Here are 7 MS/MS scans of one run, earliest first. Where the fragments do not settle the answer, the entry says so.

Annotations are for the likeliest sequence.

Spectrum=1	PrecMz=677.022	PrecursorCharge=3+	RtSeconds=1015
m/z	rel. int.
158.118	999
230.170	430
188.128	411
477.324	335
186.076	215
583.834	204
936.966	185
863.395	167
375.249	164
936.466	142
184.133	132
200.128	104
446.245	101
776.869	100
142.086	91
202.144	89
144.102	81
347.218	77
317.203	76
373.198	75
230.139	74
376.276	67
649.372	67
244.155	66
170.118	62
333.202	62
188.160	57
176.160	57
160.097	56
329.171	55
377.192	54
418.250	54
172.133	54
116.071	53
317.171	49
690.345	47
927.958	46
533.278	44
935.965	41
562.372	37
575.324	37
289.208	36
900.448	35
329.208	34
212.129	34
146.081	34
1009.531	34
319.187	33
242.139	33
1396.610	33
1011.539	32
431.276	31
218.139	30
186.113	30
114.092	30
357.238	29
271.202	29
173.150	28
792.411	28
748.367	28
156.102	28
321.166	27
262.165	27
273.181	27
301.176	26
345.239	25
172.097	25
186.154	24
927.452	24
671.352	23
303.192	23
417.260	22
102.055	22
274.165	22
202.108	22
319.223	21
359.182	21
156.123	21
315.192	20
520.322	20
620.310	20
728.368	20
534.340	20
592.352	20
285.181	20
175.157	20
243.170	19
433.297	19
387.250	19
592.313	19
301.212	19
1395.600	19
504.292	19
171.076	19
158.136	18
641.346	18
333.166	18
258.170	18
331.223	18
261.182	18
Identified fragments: {"Imm-E": 102.06, "cleaved tag": 230.17, "a1": 289.21, "b1": 317.20, "y1": 376.28, "a2": 418.25, "b2": 446.25, "y2": 477.32, "b3": 533.28, "y3-NH3": 575.32, "y6 2+": 583.83, "a4": 592.31, "y3": 592.35, "b4": 620.31, "y7 2+": 641.35, "y4": 649.37, "p-NH3 3+": 671.35, "internal DC(+57.02)K(+229.16)G": 690.35, "b6": 748.37, "b11 2+": 776.87, "y11 2+": 792.41, "b7": 863.40}
Top hit: (+229.16)-SESSGADC(+57.02)K(+229.16)GDTK(+229.16) (near certain, 99%)
Modifications: a TMT 6/10/11-plex tag on the N-terminus, carbamidomethylation on C8, a TMT 6/10/11-plex tag on K9 and a TMT 6/10/11-plex tag on K13; From protein: Density-regulated protein (Denr, Q9CQJ6)

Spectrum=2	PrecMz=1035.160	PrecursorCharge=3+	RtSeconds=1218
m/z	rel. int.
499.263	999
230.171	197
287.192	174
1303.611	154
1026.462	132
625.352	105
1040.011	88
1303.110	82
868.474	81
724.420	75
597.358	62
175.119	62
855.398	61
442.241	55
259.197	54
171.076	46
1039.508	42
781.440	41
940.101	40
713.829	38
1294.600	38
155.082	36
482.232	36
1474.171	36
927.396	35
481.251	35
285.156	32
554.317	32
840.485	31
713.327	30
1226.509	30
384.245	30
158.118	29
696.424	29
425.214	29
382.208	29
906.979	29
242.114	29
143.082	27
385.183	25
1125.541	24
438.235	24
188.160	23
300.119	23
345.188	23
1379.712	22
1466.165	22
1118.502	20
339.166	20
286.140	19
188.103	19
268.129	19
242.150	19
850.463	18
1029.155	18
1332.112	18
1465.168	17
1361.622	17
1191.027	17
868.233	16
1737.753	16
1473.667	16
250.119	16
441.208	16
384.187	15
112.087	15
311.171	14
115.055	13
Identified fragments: {"Imm-R-NH3": 112.09, "internal P(+15.99)G-CO": 143.08, "internal PG": 155.08, "internal P(+15.99)G": 171.08, "y1": 175.12, "cleaved tag": 230.17, "internal P(+15.99)GA": 242.11, "a1": 259.20, "internal PP(+15.99)G": 268.13, "internal GAVG": 285.16, "b1": 287.19, "internal P(+15.99)GE": 300.12, "internal PP(+15.99)GA": 339.17, "y3": 345.19, "internal P(+15.99)GVN": 384.19, "b2": 384.25, "y4-NH3": 425.21, "internal PP(+15.99)GAV": 438.24, "internal P(+15.99)GVNG": 441.21, "y4": 442.24, "y5-NH3": 482.23, "y5": 499.26, "b4": 554.32, "a5": 597.36, "b5": 625.35, "a6": 696.42, "y15 2+": 713.33, "y15 2+ isotope": 713.83, "b6": 724.42, "b7": 781.44, "b8-H2O": 850.46, "y9": 855.40, "b8": 868.47, "y11": 1026.46, "p-H2O 3+": 1029.16, "b21 2+": 1039.51, "b21 2+ isotope": 1040.01, "y24 2+": 1118.50, "b27-NH3 2+": 1294.60, "b27 2+": 1303.11, "b27 2+ isotope": 1303.61, "b14": 1379.71, "b31 2+": 1465.17}
Top hit: (+229.16)-GPP(+15.99)GAVGSP(+15.99)GVNGAP(+15.99)GEAGRDGNPGSDGPP(+15.99)GR (toss-up, 40%)

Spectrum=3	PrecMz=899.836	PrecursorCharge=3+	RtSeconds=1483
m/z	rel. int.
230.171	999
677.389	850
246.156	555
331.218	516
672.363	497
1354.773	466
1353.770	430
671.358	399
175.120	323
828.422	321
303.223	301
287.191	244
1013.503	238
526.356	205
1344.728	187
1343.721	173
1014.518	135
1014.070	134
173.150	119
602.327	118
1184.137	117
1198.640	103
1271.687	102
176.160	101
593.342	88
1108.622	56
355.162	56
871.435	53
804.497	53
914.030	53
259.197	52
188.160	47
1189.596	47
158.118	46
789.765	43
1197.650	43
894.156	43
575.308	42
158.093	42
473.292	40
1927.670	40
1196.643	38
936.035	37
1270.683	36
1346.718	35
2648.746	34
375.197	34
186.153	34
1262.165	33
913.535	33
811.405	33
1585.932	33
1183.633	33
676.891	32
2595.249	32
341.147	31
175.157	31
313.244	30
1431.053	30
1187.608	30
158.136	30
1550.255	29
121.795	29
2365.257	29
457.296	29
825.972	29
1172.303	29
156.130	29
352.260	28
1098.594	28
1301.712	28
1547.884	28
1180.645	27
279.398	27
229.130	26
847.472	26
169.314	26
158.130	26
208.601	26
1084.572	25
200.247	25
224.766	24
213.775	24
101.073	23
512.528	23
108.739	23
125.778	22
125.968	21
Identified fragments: {"y1-NH3": 158.09, "y1": 175.12, "y2-NH3": 229.13, "cleaved tag": 230.17, "y2": 246.16, "a1": 303.22, "b1": 331.22, "internal PQD": 341.15, "internal PEQ": 355.16, "y3": 375.20, "internal K(+229.16)D": 473.29, "internal PAK(+229.16)": 526.36, "y8 2+": 593.34, "y5": 602.33, "b4": 671.36, "b8 2+": 672.36, "y10 2+": 677.39, "y7-NH3": 811.41, "y7": 828.42, "b6": 871.44, "y12 2+": 913.54, "y12 2+ isotope": 914.03, "y17 2+": 1183.63, "y17 2+ isotope": 1184.14, "b8": 1343.72, "b8 isotope": 1344.73, "y10": 1353.77, "y10 isotope": 1354.77}
Top hit: (+229.16)-TPQDAEK(+229.16)DPAK(+229.16)PEQVEAR isolated at M+1 (near certain, 99%)
Modifications: a TMT 6/10/11-plex tag on the N-terminus, a TMT 6/10/11-plex tag on K7 and a TMT 6/10/11-plex tag on K11; From protein: Perilipin-3 (Plin3, Q9DBG5)

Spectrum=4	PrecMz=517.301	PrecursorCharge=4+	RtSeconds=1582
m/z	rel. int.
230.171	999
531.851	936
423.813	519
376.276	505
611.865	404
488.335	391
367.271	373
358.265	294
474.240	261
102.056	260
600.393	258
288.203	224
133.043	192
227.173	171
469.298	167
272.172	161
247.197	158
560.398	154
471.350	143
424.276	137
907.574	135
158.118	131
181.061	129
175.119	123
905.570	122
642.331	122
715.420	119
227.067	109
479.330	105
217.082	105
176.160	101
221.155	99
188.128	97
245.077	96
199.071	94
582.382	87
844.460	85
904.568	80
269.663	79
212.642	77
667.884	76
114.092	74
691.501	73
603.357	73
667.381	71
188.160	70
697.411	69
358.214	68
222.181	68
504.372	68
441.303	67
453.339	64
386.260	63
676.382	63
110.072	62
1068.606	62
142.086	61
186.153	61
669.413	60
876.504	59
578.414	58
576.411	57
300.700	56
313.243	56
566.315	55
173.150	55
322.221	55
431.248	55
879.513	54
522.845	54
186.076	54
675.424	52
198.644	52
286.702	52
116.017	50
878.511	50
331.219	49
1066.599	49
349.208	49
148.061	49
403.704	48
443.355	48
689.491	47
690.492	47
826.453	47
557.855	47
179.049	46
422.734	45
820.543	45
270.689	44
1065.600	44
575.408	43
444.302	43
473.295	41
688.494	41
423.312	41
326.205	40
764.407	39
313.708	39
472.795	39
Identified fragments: {"Imm-E": 102.06, "Imm-C(cam)": 133.04, "internal SE-H2O": 199.07, "internal SE": 217.08, "internal ED-H2O": 227.07, "b2-H2O 2+": 227.17, "cleaved tag": 230.17, "internal ED": 245.08, "b3 2+": 300.70, "b4-H2O 2+": 349.21, "b4 2+": 358.21, "y1-H2O": 358.27, "y2 2+": 367.27, "y1": 376.28, "b5 2+": 422.73, "y3 2+": 423.81, "a2": 443.36, "b2-H2O": 453.34, "b2": 471.35, "y4-H2O 2+": 479.33, "y4 2+": 488.34, "y5-H2O 2+": 522.85, "y5 2+": 531.85, "b3-H2O": 582.38, "b3": 600.39, "y6-NH3 2+": 603.36, "y6 2+": 611.87, "y7-H2O 2+": 667.38, "y7-H2O 2+ isotope": 667.88, "y7 2+": 676.38, "b4-H2O": 697.41, "b4": 715.42, "b5-H2O": 826.45, "b5": 844.46}
Top hit: K(+229.16)LEDEC(+57.02)SELK(+229.16)K(+229.16) (very likely, 90%); (+229.16)-KLEDEC(+57.02)SELK(+229.16)K(+229.16) (long shot, 10%)
Too few site-determining ions to place the modification firmly.
Modifications: a TMT 6/10/11-plex tag on K1, carbamidomethylation on C6, a TMT 6/10/11-plex tag on K10 and a TMT 6/10/11-plex tag on K11

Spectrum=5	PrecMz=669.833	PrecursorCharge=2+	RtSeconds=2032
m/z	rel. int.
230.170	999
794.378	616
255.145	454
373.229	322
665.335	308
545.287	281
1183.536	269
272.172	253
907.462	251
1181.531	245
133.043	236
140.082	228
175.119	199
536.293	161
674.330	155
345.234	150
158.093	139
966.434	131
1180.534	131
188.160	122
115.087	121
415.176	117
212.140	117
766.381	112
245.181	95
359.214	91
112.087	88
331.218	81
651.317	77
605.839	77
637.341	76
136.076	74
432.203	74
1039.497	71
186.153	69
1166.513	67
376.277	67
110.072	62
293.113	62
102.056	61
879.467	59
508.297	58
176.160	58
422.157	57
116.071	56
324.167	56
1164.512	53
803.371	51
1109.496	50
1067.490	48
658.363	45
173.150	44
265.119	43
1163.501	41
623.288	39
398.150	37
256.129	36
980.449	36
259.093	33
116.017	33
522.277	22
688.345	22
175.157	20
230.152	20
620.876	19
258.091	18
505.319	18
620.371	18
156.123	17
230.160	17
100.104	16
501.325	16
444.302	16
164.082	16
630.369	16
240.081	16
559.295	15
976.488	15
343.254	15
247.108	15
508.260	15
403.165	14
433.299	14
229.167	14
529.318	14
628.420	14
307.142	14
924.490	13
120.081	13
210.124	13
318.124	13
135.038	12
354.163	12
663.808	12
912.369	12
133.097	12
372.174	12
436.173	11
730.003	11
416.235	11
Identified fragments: {"Imm-E": 102.06, "Imm-R-NH3": 112.09, "Imm-C(cam)": 133.04, "Imm-Y": 136.08, "y1-NH3": 158.09, "y1": 175.12, "cleaved tag": 230.17, "y2-NH3": 255.15, "internal C(+57.02)P": 258.09, "internal EE": 259.09, "internal YE-CO": 265.12, "y2": 272.17, "internal YE": 293.11, "a1": 345.23, "internal EEL": 372.17, "b1": 373.23, "internal ELC(+57.02)": 403.17, "y3-NH3": 415.18, "internal YEE": 422.16, "y3": 432.20, "a2": 508.30, "b2": 536.29, "y4": 545.29, "a3": 637.34, "b3": 665.34, "y5": 674.33, "a4": 766.38, "b4": 794.38, "y6": 803.37, "a5": 879.47, "b5": 907.46, "y7": 966.43, "a6": 1039.50, "b6": 1067.49}
Top hit: (+229.16)-E(+14.02)YEELC(+57.02)PR (very likely, 90%)
Modifications: a TMT 6/10/11-plex tag on the N-terminus, methylation on E1 and carbamidomethylation on C6; From protein: Fibrillin-1 (Fbn1, Q61554)

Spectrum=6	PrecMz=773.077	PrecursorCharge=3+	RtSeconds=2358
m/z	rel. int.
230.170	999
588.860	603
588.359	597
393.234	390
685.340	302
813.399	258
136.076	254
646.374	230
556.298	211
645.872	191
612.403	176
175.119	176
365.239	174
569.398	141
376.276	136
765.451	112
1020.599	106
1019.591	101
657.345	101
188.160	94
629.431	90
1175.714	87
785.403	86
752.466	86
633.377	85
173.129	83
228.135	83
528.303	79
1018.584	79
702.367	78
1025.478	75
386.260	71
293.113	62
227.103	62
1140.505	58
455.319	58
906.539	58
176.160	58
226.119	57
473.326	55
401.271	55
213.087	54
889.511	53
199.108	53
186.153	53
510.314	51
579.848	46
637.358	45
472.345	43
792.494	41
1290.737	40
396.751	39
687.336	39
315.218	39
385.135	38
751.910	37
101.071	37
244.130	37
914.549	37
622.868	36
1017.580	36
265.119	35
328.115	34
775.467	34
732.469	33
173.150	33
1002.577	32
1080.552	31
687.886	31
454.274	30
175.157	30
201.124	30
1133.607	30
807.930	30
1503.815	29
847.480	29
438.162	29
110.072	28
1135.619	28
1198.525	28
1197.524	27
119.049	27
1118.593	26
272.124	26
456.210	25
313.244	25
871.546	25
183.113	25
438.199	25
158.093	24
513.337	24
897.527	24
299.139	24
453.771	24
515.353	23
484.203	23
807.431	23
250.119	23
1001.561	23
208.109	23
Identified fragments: {"Imm-Q": 101.07, "Imm-Y": 136.08, "y1-NH3": 158.09, "y1": 175.12, "internal PD": 213.09, "internal QP": 226.12, "internal LN": 228.14, "cleaved tag": 230.17, "internal YE-CO": 265.12, "internal N(+0.98)GV": 272.12, "internal YE": 293.11, "y3 2+": 315.22, "internal PDN(+0.98)": 328.12, "a1": 365.24, "internal PDN(+0.98)G": 385.14, "b1": 393.23, "y4 2+": 396.75, "y5 2+": 453.77, "y5 2+ isotope": 454.27, "internal PK(+229.16)": 455.32, "internal PDN(+0.98)GV": 484.20, "y6 2+": 510.31, "y2-NH3": 515.35, "a2": 528.30, "b2": 556.30, "y8-NH3 2+": 579.85, "y8 2+": 588.36, "y8 2+ isotope": 588.86, "y3-NH3": 612.40, "y3": 629.43, "y9-NH3 2+": 637.36, "y9 2+": 645.87, "y9 2+ isotope": 646.37, "a3": 657.35, "b3": 685.34, "y11 2+": 751.91, "y4-NH3": 775.47, "a4": 785.40, "y4": 792.49, "y12-NH3 2+": 807.43, "y12-NH3 2+ isotope": 807.93, "b4": 813.40, "y5-NH3": 889.51, "y5": 906.54, "b6": 1025.48, "b7": 1140.51, "y8": 1175.71, "b8": 1197.52, "b8 isotope": 1198.53, "y9": 1290.74}
Top hit: (+229.16)-YYEQPDN(+0.98)GVLNYPK(+229.16)R isolated at M+2 (very likely, 90%)
Modifications: a TMT 6/10/11-plex tag on the N-terminus, deamidation on N7 and a TMT 6/10/11-plex tag on K14; From protein: Sodium/potassium-transporting ATPase subunit beta-2 (Atp1b2, P14231)

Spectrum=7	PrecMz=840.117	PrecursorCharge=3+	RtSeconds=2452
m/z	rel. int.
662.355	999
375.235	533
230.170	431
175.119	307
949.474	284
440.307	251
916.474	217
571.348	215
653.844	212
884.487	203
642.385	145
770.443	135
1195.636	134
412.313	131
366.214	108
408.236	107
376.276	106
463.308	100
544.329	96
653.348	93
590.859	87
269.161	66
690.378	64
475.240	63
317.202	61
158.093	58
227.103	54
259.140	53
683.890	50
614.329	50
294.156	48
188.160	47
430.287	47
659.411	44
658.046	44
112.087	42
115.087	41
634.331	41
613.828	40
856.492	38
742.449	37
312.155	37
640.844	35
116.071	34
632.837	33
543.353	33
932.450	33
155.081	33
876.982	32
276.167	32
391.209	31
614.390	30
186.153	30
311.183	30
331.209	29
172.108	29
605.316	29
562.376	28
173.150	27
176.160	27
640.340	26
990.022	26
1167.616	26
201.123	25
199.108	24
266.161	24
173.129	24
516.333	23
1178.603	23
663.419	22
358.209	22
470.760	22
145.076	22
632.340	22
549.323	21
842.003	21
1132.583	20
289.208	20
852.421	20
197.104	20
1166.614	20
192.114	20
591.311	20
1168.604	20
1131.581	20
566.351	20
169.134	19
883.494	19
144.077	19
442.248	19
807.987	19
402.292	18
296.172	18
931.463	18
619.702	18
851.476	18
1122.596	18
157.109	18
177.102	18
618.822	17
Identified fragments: {"Imm-R-NH3": 112.09, "internal PG": 155.08, "y1-H2O": 157.11, "y1-NH3": 158.09, "internal VT-CO": 173.13, "y1": 175.12, "internal PE-CO": 199.11, "internal VT": 201.12, "internal PE": 227.10, "cleaved tag": 230.17, "y2-NH3": 259.14, "y2": 276.17, "internal PGR": 311.18, "internal PVD": 312.16, "y3-NH3": 358.21, "y3": 375.24, "internal PPGR": 408.24, "a2": 412.31, "b2": 440.31, "a3": 543.35, "b3": 571.35, "y5": 591.31, "y11-NH3 2+": 605.32, "y11 2+": 613.83, "y11 2+ isotope": 614.33, "a4": 614.39, "internal PPGRPE": 634.33, "b4": 642.39, "y12-H2O 2+": 653.35, "y12-NH3 2+": 653.84, "y12 2+": 662.36, "y6": 690.38, "a5": 742.45, "b5": 770.44, "a6": 856.49, "b6": 884.49, "y8": 916.47, "b9-NH3": 1178.60, "b9": 1195.64}
Top hit: (+229.16)-PIMAQNPVDPPGRPEVTDVTR (near certain, 99%)
Modifications: a TMT 6/10/11-plex tag on the N-terminus; From protein: Titin (Ttn, A2ASS6)

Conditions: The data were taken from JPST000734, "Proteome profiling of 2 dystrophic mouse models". The material is from Mus musculus. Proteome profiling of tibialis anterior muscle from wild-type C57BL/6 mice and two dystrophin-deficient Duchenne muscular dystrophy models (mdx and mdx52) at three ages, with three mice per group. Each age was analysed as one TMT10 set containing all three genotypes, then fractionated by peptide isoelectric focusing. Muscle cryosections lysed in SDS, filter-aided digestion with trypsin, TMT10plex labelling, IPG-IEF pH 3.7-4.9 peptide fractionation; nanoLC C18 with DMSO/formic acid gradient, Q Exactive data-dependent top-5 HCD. Sample conditions: strain: C57BL/6 background; material: tibialis anterior muscle; health: mixed: healthy and Duchenne muscular dystrophy models; time: 80 weeks of age; multiplexed genotypes: wild type, mdx, mdx52 (3 mice each); fraction: IEF fraction 48. Enzyme used for proteolysis: trypsin. Note that the data were acquired on Q Exactive with HCD fragmentation.